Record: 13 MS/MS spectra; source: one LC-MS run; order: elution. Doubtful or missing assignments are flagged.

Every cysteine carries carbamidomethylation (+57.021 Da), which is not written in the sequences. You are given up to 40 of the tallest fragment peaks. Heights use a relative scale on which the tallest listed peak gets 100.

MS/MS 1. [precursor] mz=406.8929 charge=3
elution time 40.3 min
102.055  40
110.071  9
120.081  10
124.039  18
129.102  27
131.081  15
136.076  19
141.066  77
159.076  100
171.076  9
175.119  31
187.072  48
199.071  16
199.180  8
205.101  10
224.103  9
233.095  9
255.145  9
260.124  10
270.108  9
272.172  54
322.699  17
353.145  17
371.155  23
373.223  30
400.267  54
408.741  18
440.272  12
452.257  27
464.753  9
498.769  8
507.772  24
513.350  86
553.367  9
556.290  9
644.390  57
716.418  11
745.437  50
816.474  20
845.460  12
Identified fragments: 175.119 [y1], 440.272 [y3], 716.418 [y5], 845.460 [y6], 199.180 [a2], 102.055 [imm. E], 110.071 [imm. H], 136.076 [imm. Y]
Possible sequences:
1. ILM(ox)EYIHKR (confidence 90%)
Monoisotopic mass: 1217.6591 Da
Mass error: -1.8 ppm
Intensity explained: 14%
Source protein: Ribosomal protein L19 (DPMN_022613, A0A9D4NQE4)

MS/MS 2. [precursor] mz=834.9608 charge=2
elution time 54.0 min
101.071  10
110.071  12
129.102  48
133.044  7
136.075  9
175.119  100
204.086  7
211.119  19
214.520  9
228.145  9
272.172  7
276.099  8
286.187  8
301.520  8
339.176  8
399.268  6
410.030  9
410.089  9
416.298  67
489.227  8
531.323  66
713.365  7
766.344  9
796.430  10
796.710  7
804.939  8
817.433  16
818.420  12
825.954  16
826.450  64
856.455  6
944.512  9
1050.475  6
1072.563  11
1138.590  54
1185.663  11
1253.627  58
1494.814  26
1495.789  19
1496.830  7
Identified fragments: 175.119 [y1], 416.298 [y3], 531.323 [y4], 944.512 [y8], 1072.563 [y9], 1185.663 [y10], 228.145 [b2], 796.430 [b7], 1138.590 [b10], 1253.627 [b11], 1494.814 [b13], 286.187 [y2-NH3], 399.268 [y3-NH3], 856.455 [y7-NH3], 211.119 [b2-NH3], 339.176 [b3-NH3], 825.954 [precursor-H2O(2+)], 826.450 [precursor-NH3(2+)], 101.071 [imm. Q]
Possible sequences:
1. ARQQLQANLDDLKR (confidence 99%)
Monoisotopic mass: 1667.9067 Da
Mass error: +0.2 ppm
Intensity explained: 71%
Source protein: Paramyosin (DPMN_112278, A0A9D4QQI0)

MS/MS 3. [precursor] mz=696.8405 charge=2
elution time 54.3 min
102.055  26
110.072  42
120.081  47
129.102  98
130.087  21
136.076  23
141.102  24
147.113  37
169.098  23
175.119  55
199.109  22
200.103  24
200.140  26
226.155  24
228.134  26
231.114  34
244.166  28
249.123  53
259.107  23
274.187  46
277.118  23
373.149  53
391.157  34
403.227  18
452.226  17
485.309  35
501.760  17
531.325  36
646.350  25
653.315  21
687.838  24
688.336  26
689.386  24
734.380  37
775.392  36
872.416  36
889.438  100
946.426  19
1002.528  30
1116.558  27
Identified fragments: 175.119 [y1], 274.187 [y2], 403.227 [y3], 531.325 [y4], 646.350 [y5], 775.392 [y6], 889.438 [y7], 1002.528 [y8], 501.760 [y8(2+)], 1116.558 [y9], 277.118 [b2], 391.157 [b3], 872.416 [y7-NH3], 259.107 [b2-H2O], 373.149 [b3-H2O], 102.055 [a1], 249.123 [a2], 687.838 [precursor-H2O(2+)], 688.336 [precursor-NH3(2+)], 200.140 [internal-NI-CO], 228.134 [internal-NI], 120.081 [imm. F]
Possible sequences:
1. EFNINEDKEVR (confidence 99%)
Monoisotopic mass: 1391.6681 Da
Mass error: -1.2 ppm
Intensity explained: 59%
Source protein: ubiquitinyl hydrolase 1 (DPMN_117840, A0A9D4GIZ0)

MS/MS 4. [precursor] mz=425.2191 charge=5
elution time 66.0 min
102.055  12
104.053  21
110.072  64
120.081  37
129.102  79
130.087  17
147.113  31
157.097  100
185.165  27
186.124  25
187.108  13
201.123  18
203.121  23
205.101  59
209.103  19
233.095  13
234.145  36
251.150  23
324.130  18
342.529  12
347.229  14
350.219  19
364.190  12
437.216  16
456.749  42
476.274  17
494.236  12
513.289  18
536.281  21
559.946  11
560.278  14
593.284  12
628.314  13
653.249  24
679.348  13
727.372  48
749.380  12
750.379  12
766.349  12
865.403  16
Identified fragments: 147.113 [y1], 234.145 [y2], 347.229 [y3], 476.274 [y4], 727.372 [y7], 364.190 [y7(2+)], 456.749 [y9(2+)], 513.289 [y10(2+)], 342.529 [y10(3+)], 628.314 [y12(2+)], 559.946 [y16(3+)], 233.095 [b2], 129.102 [y1-H2O], 130.087 [y1-NH3], 205.101 [a2], 186.124 [internal-GK], 201.123 [internal-LS], 209.103 [internal-HA], 251.150 [internal-IH], 324.130 [internal-HAD], 350.219 [internal-VIH], 437.216 [internal-IHAD], 102.055 [imm. E], 104.053 [imm. M], 110.072 [imm. H], 560.278 [y16(3+) isotope]
Possible sequences:
1. TMVIHADVDDLGKGGHELSK (confidence 99%)
Monoisotopic mass: 2121.0525 Da
Mass error: +3.1 ppm
Intensity explained: 67%
Source protein: Superoxide dismutase [Cu-Zn] (DPMN_042836, A0A9D4CZC2)

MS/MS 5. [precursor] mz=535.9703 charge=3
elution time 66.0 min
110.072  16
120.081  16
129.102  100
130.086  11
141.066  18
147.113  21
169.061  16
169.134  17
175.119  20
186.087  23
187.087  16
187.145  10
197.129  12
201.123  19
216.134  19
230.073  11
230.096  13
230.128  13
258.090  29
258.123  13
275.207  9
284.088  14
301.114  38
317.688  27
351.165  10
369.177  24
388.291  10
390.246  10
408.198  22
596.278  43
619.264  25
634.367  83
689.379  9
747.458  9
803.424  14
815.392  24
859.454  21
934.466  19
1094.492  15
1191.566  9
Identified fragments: 175.119 [y1], 390.246 [y3], 634.367 [y5], 317.688 [y5(2+)], 747.458 [y6], 216.134 [b2], 859.454 [b8], 120.081 [imm. F]
Possible sequences:
1. SKITLNSDIPFSKR (confidence 90%)
Monoisotopic mass: 1604.8886 Da
Mass error: +0.3 ppm
Intensity explained: 24%
Source protein: Large ribosomal subunit protein eL22 (DPMN_129218, A0A9D4K0B8)
Another precursor seems to contribute: ANDLPCMNADDLKK, 3+, precursor 535.58. Ions: 147.113 [y1], 186.087 [b2], 275.207 [y2], 301.114 [b3], 388.291 [y3], 689.379 [y6], 803.424 [y7], 934.466 [y8], 1094.492 [y9]

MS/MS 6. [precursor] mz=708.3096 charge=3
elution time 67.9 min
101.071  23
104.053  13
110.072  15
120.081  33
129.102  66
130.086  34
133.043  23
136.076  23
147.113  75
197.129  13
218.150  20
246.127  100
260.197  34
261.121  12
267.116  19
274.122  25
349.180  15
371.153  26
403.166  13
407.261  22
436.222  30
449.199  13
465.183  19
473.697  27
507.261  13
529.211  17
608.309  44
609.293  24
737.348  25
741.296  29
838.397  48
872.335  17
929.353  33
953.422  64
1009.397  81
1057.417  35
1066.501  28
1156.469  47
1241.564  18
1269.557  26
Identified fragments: 147.113 [y1], 218.150 [y2], 436.222 [y4], 507.261 [y5], 608.309 [y6], 737.348 [y7], 838.397 [y8], 953.422 [y9], 1066.501 [y10], 274.122 [b2], 403.166 [b3], 741.296 [b6], 371.153 [b6(2+)], 872.335 [b7], 929.353 [b8], 465.183 [b8(2+)], 1057.417 [b9], 529.211 [b9(2+)], 129.102 [y1-H2O], 130.086 [y1-NH3], 133.043 [a1], 246.127 [a2], 101.071 [imm. Q], 104.053 [imm. M], 110.072 [imm. H]
Possible sequences:
1. CLESHNMGQLDTETASMAK (confidence 99%)
Monoisotopic mass: 2121.9129 Da
Mass error: -2.8 ppm
Intensity explained: 67%
Source protein: Long-chain specific acyl-CoA dehydrogenase, mitochondrial (DPMN_077922, A0A9D3YPJ5)

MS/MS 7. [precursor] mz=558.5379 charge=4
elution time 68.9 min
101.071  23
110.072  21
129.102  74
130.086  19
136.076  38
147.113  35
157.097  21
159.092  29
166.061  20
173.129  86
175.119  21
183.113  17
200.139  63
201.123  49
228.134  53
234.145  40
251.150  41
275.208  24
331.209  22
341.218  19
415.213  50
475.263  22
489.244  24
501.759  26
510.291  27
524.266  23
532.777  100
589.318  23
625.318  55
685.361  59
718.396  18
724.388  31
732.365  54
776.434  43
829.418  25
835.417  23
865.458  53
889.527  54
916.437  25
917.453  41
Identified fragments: 147.113 [y1], 234.145 [y2], 510.291 [y4], 625.318 [y5], 724.388 [y6], 129.102 [b2(2+)], 475.263 [b8(2+)], 532.777 [b9(2+)], 589.318 [b10(2+)], 130.086 [y1-NH3], 835.417 [y7-NH3], 524.266 [b9-NH3(2+)], 101.071 [imm. Q], 110.072 [imm. H], 136.076 [imm. Y]
Possible sequences:
1. KKHQEALNDLSDQVDYLSK (confidence 99%)
Monoisotopic mass: 2230.1230 Da
Mass error: -0.2 ppm
Intensity explained: 37%
Source protein: Paramyosin (DPMN_112278, A0A9D4QQI0)

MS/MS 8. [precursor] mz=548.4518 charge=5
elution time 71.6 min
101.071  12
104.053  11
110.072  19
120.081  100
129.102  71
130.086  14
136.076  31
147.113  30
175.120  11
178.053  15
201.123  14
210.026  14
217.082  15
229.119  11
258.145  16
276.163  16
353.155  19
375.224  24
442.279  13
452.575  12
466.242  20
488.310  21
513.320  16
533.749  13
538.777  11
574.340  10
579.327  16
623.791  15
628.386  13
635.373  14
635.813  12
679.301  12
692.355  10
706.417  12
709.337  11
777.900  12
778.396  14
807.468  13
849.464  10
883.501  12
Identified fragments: 147.113 [y1], 623.791 [y9(2+)], 353.155 [b3], 466.242 [b4], 579.327 [b5], 129.102 [y1-H2O], 130.086 [y1-NH3], 533.749 [y8-NH3(2+)], 679.301 [y10-NH3(2+)], 692.355 [b6-H2O], 101.071 [imm. Q], 104.053 [imm. M], 110.072 [imm. H], 120.081 [imm. F], 136.076 [imm. Y]
Possible sequences:
1. TNHIIMTM(ox)GSDFQYQNAHHWYK (confidence 50%)
2. TNHIIM(ox)TMGSDFQYQNAHHWYK (confidence 10%)
3. none of these (confidence 40%)
The fragments leave the site open.

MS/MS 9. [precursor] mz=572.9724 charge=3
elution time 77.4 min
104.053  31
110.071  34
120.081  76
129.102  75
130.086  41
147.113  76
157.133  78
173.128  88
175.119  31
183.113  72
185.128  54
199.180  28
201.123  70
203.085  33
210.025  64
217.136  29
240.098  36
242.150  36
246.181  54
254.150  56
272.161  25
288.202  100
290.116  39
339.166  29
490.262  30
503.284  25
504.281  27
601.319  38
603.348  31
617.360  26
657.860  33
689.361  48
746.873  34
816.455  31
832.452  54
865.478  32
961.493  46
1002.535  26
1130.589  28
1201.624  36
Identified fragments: 147.113 [y1], 246.181 [y2], 173.128 [y3(2+)], 865.478 [y8], 1002.535 [y9], 1130.589 [y11], 1201.624 [y12], 601.319 [y12(2+)], 657.860 [y13(2+)], 201.123 [b2], 272.161 [b3], 129.102 [y1-H2O], 130.086 [y1-NH3], 183.113 [b2-H2O], 254.150 [b3-H2O], 157.133 [internal-IA-CO], 185.128 [internal-IA], 203.085 [internal-AM], 242.150 [internal-IAG], 290.116 [internal-SAM], 104.053 [imm. M], 110.071 [imm. H], 120.081 [imm. F]
Possible sequences:
1. LSAMIAGAHNGTTFVVK (confidence 99%)
Monoisotopic mass: 1715.9029 Da
Mass error: -4.4 ppm
Intensity explained: 63%
Source protein: Putative 2'-deoxynucleoside 5'-phosphate N-hydrolase 1 (DPMN_133395, A0A9D4JDY6)

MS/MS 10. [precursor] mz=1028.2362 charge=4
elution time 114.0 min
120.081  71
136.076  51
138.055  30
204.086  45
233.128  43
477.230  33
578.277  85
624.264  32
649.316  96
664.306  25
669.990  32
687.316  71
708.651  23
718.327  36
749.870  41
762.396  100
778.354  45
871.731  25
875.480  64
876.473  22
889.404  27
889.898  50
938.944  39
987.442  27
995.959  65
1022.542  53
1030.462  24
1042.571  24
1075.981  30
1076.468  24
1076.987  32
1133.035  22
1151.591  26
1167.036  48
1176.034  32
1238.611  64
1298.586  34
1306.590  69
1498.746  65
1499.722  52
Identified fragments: 477.230 [y5], 578.277 [y6], 649.316 [y7], 762.396 [y8], 875.480 [y9], 1022.542 [y10], 1151.591 [y11], 1238.611 [y12], 1498.746 [y14], 749.870 [y14(2+)], 889.404 [b17(2+)], 938.944 [b18(2+)], 995.959 [b19(2+)], 664.306 [b19(3+)], 1075.981 [b20(2+)], 1176.034 [b22(2+)], 1306.590 [b24(2+)], 987.442 [b19-NH3(2+)], 1167.036 [b22-H2O(2+)], 624.264 [internal-PYSEF], 120.081 [imm. F], 136.076 [imm. Y], 889.898 [b17(2+) isotope]
Possible sequences:
1. SNNTSKPSHTVDAHTAEVNCLSFNPYSEFILATGSADK (confidence 90%)
Monoisotopic mass: 4108.9073 Da
Mass error: +2.1 ppm
Intensity explained: 67%
Source protein: Histone-binding protein RBBP4-like N-terminal domain-containing protein (DPMN_054108, A0A9D4CNW6)

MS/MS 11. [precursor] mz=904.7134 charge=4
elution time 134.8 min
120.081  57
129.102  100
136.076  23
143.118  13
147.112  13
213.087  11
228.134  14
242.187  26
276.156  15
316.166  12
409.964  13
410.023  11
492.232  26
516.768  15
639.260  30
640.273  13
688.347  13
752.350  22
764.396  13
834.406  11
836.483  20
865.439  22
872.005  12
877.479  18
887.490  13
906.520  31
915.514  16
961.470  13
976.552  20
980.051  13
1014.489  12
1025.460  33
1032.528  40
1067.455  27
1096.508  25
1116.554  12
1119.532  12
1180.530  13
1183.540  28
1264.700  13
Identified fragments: 147.112 [y1], 276.156 [y2], 492.232 [y4], 639.260 [y5], 752.350 [y6], 865.439 [y7], 1025.460 [y8], 1096.508 [y9], 1183.540 [y10], 242.187 [b2], 129.102 [y1-H2O], 961.470 [y8-CH4SO], 1119.532 [y10-CH4SO], 906.520 [b18-NH3(2+)], 980.051 [b19-NH3(2+)], 316.166 [internal-PAF], 120.081 [imm. F]
Possible sequences:
1. LKPAFIKPFGTITAANASFLTDGASACLLM(ox)SEEK (confidence 90%)
Monoisotopic mass: 3614.8364 Da
Mass error: -3.3 ppm
Intensity explained: 57%

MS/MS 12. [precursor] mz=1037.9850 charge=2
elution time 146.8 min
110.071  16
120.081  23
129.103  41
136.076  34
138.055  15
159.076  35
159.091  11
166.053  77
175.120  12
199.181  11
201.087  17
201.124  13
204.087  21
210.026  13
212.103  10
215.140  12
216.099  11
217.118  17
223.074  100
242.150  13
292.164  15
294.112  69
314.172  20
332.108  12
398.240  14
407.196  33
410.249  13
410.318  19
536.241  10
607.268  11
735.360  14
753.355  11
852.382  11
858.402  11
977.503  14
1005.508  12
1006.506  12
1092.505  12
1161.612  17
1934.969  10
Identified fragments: 166.053 [y1], 223.074 [y2], 294.112 [y3], 407.196 [y4], 536.241 [y5], 607.268 [y6], 292.164 [b2], 735.360 [b6], 977.503 [b8], 1092.505 [b9], 159.076 [y2-CH4SO], 201.087 [internal-AE], 201.124 [internal-IS], 242.150 [internal-QI], 314.172 [internal-AEL], 332.108 [internal-SDE], 120.081 [imm. F], 136.076 [imm. Y]
Possible sequences:
1. YKQISDELDQTFAELAGM(ox) (confidence 99%)
Monoisotopic mass: 2073.9565 Da
Mass error: -0.5 ppm
Intensity explained: 62%
Source protein: Tropomyosin (DPMN_114642, A0A9D4QRY0)

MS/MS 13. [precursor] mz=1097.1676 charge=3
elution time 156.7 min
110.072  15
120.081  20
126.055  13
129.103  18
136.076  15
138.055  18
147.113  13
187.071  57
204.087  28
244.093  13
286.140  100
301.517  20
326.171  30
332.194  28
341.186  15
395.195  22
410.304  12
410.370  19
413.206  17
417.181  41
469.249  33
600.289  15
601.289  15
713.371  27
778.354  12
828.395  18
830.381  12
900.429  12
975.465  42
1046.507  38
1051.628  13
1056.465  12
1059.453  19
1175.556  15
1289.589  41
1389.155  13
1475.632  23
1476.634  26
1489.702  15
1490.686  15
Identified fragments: 147.113 [y1], 332.194 [y3], 469.249 [y4], 600.289 [y5], 713.371 [y6], 828.395 [y7], 975.465 [y8], 1046.507 [y9], 1175.556 [y10], 1289.589 [y11], 187.071 [b2], 286.140 [b3], 417.181 [b4], 129.103 [y1-H2O], 244.093 [internal-NE], 110.072 [imm. H], 120.081 [imm. F]
Possible sequences:
1. GEVMVDEFVSHNM(ox)PLGEINEAFDLMHQGK (confidence 90%)
Monoisotopic mass: 3288.4890 Da
Mass error: -2.4 ppm
Intensity explained: 57%
Source protein: S-(hydroxymethyl)glutathione dehydrogenase (DPMN_032745, A0A9D4M778)

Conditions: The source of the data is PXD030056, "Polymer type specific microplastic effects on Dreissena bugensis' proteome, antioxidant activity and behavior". This sample is of Dreissena rostriformis bugensis origin. The sample: material: digestive gland. Cleavage enzyme: trypsin. Note that the instrument was Q Exactive HF-X.